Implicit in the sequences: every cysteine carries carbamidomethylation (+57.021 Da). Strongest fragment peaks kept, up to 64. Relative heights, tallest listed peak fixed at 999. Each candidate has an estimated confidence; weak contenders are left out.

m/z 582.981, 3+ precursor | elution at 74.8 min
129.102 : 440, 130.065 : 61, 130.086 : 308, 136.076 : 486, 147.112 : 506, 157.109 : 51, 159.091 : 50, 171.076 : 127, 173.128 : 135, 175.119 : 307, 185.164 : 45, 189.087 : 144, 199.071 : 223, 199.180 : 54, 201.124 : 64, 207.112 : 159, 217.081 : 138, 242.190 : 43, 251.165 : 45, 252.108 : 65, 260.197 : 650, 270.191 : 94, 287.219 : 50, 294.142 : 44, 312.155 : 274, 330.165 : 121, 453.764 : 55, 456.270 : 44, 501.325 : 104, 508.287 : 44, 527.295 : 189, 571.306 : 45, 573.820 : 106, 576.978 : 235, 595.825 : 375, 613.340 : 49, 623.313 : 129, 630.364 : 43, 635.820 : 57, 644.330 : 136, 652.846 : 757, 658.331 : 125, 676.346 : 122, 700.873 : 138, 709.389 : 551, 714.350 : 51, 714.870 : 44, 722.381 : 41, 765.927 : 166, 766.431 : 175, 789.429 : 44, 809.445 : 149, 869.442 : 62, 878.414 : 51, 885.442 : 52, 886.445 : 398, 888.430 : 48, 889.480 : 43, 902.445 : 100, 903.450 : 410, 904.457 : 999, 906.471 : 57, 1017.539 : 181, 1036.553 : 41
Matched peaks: y1 (175.119) | y4 (501.325) | y4²⁺ (251.165) | y5 (630.364) | y7²⁺ (453.764) | y8²⁺ (527.295) | y9²⁺ (595.825) | y10²⁺ (652.846) | y11²⁺ (709.389) | y12²⁺ (765.927) | y13²⁺ (809.445) | b2 (217.081) | b3 (330.165) | y1-H2O (157.109) | y5-NH3 (613.340) | y7-NH3 (889.480) | y8-NH3 (1036.553) | y10-NH3²⁺ (644.330) | y11-NH3²⁺ (700.873) | b2-H2O (199.071) | b3-H2O (312.155) | b6-H2O (676.346) | a2 (189.087) | parent-H2O³⁺ (576.978) | int(SL-CO) (173.128) | int(SL) (201.124) | int(NH) (252.108) | imm Y (136.076) | y12²⁺ iso1 (766.431)
Shortlist:
* ESLLNHFLYEVARR, 99%
Modified residues: none; Formula: C79H123N23O22; Calculated mass: 1745.9213 Da; Bond coverage: 10 of 13; Protein: Afamin (AFM, P43652); Precursor neutral mass: 1745.921 Da

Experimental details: Sample from Homo sapiens. Digestion enzyme: trypsin. Instrument | Q Exactive HF.